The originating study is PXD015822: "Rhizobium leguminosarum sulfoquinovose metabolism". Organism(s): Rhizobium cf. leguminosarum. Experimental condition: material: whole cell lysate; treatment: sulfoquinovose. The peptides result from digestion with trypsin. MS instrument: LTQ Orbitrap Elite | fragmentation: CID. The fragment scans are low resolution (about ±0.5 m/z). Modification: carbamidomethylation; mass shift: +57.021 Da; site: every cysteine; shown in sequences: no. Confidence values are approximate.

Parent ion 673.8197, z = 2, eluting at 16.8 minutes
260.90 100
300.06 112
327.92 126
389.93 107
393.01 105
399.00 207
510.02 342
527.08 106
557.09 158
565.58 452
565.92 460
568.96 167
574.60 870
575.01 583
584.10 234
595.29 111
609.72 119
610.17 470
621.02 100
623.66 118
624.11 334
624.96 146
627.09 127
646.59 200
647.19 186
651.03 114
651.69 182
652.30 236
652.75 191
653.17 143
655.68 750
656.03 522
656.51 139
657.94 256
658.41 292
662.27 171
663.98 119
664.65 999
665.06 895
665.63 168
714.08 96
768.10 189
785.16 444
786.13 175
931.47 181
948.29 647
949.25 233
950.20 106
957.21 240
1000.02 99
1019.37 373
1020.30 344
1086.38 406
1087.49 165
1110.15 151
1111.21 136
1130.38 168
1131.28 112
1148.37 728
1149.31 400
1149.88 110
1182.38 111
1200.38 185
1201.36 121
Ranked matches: {"VVEAYNSGHENK": "near certain, 99%"}
Formula: C57H87N17O21
Intensity explained: 48%
Cleavages seen: 10 of 11
Measured neutral mass: 1345.625 Da
Residues whose order the peaks leave open: N6-S7
Labelled peaks:
260.90,y2
389.93,y3
527.08,y4
584.10,y5
785.16,y7
393.01,y7++
948.29,y8
1019.37,y9
510.02,y9++
1148.37,y10
574.60,y10++
624.11,y11++
327.92,b3
399.00,b4
957.21,b9
1086.38,b10
1200.38,b11
1130.38,y10-H2O
1182.38,b11-H2O
300.06,a3
664.65,prec-H2O++
786.13,y7 iso1
949.25,y8 iso1
1087.49,b10 iso1
1131.28,y10-H2O iso1
1149.31,y10 iso1
1201.36,b11 iso1